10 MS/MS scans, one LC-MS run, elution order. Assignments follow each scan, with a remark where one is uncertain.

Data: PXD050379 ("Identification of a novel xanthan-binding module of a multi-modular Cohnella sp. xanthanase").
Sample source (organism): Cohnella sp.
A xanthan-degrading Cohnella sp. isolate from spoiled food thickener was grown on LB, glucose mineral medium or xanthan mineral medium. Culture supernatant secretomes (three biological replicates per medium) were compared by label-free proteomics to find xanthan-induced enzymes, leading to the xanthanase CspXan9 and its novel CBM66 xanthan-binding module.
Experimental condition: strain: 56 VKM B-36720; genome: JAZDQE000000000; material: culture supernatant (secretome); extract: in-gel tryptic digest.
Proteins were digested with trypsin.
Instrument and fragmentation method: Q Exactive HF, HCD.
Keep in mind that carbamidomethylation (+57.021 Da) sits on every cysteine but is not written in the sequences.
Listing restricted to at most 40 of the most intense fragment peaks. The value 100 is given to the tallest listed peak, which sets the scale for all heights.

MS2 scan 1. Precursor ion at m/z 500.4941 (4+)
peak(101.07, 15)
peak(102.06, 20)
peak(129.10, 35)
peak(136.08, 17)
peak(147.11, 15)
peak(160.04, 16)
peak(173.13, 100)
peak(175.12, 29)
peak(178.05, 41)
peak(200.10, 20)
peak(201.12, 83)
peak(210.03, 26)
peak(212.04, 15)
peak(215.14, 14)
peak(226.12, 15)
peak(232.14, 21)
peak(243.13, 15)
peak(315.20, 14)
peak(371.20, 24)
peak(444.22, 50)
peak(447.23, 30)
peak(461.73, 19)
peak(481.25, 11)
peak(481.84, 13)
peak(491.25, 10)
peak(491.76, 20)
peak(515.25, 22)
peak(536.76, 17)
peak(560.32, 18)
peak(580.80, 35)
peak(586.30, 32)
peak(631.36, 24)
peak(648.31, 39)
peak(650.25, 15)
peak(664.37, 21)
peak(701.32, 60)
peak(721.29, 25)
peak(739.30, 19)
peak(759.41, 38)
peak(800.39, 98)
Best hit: EETHGNAVAQANKPNFDR via the M+1 peak (90%)
Monoisotopic mass: 1996.9351 Da; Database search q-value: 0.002; Neutral mass: 1997.947 Da (M+1 peak)
Annotated peaks:
imm. Q	101.07
a1	102.06
y1	175.12
y8²⁺	481.25
y9-NH3²⁺	536.76
y10²⁺	580.80
y5	648.31
b7-H2O	721.29
b7	739.30

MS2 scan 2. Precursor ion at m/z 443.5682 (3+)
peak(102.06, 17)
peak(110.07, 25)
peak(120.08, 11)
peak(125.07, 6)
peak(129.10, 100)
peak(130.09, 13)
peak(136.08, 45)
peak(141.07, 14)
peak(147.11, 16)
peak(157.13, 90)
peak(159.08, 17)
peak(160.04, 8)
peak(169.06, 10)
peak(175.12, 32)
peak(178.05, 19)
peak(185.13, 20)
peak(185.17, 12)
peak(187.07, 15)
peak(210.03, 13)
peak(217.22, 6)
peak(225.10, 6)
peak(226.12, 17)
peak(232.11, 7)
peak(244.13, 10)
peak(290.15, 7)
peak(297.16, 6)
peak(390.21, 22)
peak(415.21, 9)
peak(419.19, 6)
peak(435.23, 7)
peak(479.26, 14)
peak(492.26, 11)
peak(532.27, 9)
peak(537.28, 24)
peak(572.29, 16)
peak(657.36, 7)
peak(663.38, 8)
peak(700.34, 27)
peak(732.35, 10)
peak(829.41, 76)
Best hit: AIADKPAEIEDR via the M+1 peak (99%)
Monoisotopic mass: 1326.6779 Da; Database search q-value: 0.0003; Neutral mass: 1327.683 Da (M+1 peak)
Annotated peaks:
imm. E	102.06
a2	157.13
y1	175.12
b2	185.13
y2	290.15
y7²⁺	415.21
y3	419.19
y8²⁺	479.26
y4	532.27
y10²⁺	572.29
y6	732.35
y7	829.41

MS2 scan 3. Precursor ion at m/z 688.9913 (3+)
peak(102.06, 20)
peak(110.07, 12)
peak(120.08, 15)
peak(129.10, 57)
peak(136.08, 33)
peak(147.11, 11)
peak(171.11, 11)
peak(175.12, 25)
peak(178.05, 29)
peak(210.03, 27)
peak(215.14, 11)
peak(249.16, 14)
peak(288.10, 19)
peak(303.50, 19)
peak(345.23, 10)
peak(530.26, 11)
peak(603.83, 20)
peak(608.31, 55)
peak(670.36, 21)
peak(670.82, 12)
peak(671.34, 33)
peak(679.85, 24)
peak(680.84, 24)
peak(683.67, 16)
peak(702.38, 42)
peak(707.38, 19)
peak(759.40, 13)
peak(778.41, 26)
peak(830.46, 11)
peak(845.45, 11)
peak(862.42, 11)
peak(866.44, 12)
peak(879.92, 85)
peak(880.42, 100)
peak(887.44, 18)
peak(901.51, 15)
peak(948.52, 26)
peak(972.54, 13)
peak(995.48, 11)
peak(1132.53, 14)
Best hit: GTM[Oxidation]PSVDIDHETAAYDAVR via the M+1 peak (90%)
Monoisotopic mass: 2062.9266 Da; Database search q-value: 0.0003; Neutral mass: 2063.952 Da (M+1 peak)
Annotated peaks:
imm. E	102.06
imm. H	110.07
imm. Y	136.08
y1	175.12
b3-H2O	288.10
y3	345.23
y8	866.44
y16²⁺	879.92
y16²⁺ M+1	880.42
y9	995.48
y10	1132.53

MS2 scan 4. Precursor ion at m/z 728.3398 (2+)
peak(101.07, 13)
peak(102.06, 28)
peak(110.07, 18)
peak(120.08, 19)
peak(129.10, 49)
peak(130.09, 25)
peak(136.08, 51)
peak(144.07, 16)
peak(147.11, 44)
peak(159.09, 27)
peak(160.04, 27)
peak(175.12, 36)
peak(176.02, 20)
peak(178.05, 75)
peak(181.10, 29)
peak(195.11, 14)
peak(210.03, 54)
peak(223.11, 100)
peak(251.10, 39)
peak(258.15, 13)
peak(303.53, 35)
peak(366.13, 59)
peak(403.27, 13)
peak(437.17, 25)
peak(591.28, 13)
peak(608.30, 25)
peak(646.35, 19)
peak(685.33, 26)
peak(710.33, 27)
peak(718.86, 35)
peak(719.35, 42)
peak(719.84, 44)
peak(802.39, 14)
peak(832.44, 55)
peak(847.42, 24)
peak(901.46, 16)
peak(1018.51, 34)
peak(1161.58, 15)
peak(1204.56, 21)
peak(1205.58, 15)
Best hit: SYDAWWNEKQK via the M+1 peak (99%)
Monoisotopic mass: 1453.6626 Da; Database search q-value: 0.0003; Neutral mass: 1454.665 Da (M+1 peak)
Annotated peaks:
imm. Q	101.07
imm. E	102.06
y1-H2O	129.10
y1-NH3	130.09
imm. Y	136.08
y1	147.11
imm. W	159.09
a2	223.11
b2	251.10
y2-NH3	258.15
b3	366.13
y3	403.27
b4	437.17
y5	646.35
y6	832.44
y7	1018.51
y9	1204.56

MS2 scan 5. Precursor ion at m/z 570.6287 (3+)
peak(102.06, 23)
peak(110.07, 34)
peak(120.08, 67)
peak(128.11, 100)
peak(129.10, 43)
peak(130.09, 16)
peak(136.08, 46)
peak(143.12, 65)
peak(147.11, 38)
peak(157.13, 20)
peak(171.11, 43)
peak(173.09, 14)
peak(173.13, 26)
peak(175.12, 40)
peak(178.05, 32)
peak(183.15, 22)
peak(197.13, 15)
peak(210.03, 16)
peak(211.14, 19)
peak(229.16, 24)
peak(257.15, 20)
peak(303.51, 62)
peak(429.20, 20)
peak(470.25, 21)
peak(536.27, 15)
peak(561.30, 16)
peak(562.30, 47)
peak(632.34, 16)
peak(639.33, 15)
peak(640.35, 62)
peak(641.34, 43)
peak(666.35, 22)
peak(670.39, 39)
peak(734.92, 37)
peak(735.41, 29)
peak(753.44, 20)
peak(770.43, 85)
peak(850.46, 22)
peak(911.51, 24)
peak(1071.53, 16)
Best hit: [Acetyl]-LTGDPLCGTIGIGHTR (80%)
Neutral mass: 1708.864 Da
Annotated peaks:
imm. H	110.07
a1	128.11
y1	175.12
a2	229.16
b2	257.15
b4	429.20
y4	470.25
y10²⁺	536.27
y12-H2O²⁺	632.34
b6	639.33
y6	640.35
y12²⁺	641.34
y7	753.44
y9	911.51
y10	1071.53

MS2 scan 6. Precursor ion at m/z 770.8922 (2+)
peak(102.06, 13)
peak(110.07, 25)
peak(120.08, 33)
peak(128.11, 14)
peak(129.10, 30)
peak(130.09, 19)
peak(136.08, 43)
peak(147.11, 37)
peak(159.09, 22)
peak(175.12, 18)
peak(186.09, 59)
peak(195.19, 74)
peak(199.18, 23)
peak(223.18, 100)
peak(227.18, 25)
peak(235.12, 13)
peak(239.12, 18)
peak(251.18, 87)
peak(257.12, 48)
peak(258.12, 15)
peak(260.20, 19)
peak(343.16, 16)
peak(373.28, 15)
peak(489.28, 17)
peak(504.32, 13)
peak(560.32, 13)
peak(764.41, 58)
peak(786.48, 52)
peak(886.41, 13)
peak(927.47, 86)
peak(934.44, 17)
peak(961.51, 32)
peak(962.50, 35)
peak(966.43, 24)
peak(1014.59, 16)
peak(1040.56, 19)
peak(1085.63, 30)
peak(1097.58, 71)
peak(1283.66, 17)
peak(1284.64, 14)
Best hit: GQAWGIYGFALNSR via the M+1 peak (99%)
Monoisotopic mass: 1538.7630 Da; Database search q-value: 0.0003; Neutral mass: 1539.770 Da (M+1 peak)
Annotated peaks:
imm. F	120.08
imm. Y	136.08
imm. W	159.09
y1	175.12
b2	186.09
b3-H2O	239.12
b3	257.12
int AW	258.12
y4	489.28
y5	560.32
y7	764.41
y8	927.47
y9	1040.56
y10	1097.58
y11	1283.66

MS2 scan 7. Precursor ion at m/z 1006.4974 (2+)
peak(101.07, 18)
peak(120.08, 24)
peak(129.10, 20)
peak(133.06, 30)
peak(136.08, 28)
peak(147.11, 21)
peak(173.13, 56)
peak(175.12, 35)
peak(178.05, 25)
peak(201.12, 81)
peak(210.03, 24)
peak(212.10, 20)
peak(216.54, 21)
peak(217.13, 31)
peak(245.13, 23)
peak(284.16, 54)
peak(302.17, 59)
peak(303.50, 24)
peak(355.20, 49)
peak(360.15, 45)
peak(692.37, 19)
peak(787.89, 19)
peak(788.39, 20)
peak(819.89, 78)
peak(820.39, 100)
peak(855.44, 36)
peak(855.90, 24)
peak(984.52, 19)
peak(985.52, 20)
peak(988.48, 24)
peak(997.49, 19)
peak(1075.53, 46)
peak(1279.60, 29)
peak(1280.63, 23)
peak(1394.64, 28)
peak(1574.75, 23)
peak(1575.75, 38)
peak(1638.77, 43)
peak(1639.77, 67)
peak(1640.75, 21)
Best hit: TVTAPFDGFGYYTVM[Oxidation]GLR via the M+1 peak (99%)
Monoisotopic mass: 2009.9557 Da; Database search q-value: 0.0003; Neutral mass: 2010.980 Da (M+1 peak)
Annotated peaks:
imm. F	120.08
imm. Y	136.08
a2	173.13
y1	175.12
b2	201.12
int PF-CO	217.13
int PF	245.13
b3-H2O	284.16
b3	302.17
b4-H2O	355.20
int PFD	360.15
y6	692.37
y14-CH4SO²⁺	787.89
y14-CH4SO²⁺ M+1	788.39
y14²⁺	819.89
y14²⁺ M+1	820.39
y7	855.44
precursor-NH3²⁺	997.49
y9	1075.53
y11	1279.60
y12	1394.64
y14	1638.77
y14 M+1	1639.77

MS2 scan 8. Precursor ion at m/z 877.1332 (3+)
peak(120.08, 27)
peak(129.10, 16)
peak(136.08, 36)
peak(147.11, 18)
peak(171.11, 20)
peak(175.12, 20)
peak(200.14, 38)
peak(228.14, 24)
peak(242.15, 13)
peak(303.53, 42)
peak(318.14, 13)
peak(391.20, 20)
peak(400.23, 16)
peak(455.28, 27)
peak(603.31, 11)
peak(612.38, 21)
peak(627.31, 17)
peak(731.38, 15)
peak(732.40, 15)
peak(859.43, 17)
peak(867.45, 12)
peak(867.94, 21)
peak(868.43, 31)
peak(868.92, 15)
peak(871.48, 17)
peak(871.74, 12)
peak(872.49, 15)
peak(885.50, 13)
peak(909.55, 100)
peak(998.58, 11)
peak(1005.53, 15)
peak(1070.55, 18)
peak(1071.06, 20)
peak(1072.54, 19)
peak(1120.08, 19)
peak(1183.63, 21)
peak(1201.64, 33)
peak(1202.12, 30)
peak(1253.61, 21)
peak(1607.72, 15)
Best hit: NIYVMSDEERID[Methyl]AGIPSLPLNLR (10%); alternatively NIYVMSD[Methyl]EERIDAGIPSLPLNLR (10%); alternatively NIYVMSDE[Methyl]ERIDAGIPSLPLNLR (5%); alternatively NIYVMSDEE[Methyl]RIDAGIPSLPLNLR (5%)
Neutral mass: 2628.378 Da
Annotated peaks for the first candidate:
imm. Y	136.08
int GI	171.11
y1	175.12
a2	200.14
b2	228.14
int AGI	242.15
b3	391.20
y8²⁺	455.28
y5	612.38
y8	909.55
y19²⁺	1070.55
y20²⁺	1120.08
y21²⁺	1201.64
b14	1607.72

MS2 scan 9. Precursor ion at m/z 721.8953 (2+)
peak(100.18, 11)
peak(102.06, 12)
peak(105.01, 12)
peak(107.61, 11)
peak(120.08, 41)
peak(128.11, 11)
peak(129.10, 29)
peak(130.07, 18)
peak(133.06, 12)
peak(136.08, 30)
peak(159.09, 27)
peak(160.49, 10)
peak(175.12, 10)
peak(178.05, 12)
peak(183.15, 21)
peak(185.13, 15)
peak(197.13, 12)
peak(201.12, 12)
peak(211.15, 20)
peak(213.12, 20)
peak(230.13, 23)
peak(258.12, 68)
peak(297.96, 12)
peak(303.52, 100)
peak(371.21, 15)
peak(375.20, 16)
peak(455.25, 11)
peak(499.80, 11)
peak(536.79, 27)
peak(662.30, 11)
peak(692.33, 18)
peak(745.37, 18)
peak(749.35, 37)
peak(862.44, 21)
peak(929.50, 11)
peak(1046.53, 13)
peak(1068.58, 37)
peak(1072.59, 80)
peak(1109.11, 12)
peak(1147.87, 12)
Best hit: WALPLLGTPW[Dioxidation]TR (85%)
Monoisotopic mass: 1441.7718 Da; Error: +3.0 ppm; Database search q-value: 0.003; Neutral mass: 1441.776 Da
Annotated peaks:
imm. W	159.09
y1	175.12
a2	230.13
b2	258.12
b3	371.21
y9²⁺	536.79
y6	749.35
y7	862.44
y9	1072.59

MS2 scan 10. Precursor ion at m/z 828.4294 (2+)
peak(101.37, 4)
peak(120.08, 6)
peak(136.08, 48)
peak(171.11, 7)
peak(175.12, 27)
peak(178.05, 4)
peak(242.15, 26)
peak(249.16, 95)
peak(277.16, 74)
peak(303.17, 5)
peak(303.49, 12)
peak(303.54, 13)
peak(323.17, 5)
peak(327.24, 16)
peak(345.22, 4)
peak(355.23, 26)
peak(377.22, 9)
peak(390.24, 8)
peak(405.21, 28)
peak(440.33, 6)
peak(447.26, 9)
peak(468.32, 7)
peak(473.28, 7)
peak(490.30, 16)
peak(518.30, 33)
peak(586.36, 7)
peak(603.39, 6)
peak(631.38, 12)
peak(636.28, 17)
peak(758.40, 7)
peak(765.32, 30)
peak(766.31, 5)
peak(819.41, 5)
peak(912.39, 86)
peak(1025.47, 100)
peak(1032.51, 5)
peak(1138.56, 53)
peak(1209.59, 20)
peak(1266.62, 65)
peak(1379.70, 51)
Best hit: YILGAILFENTMN[Deamidated]R (60%); alternatively YILGAILFEN[Deamidated]TMNR (35%)
Neutral mass: 1654.844 Da
Annotated peaks for the first candidate:
imm. F	120.08
imm. Y	136.08
int LG	171.11
y1	175.12
int LGA	242.15
a2	249.16
b2	277.16
int ILGA	355.23
b3	390.24
b4	447.26
a5	490.30
b5	518.30
a6	603.39
b6	631.38
y5	636.28
y6	765.32
y7	912.39
y8	1025.47
y9	1138.56
y10	1209.59
y11	1266.62
y12	1379.70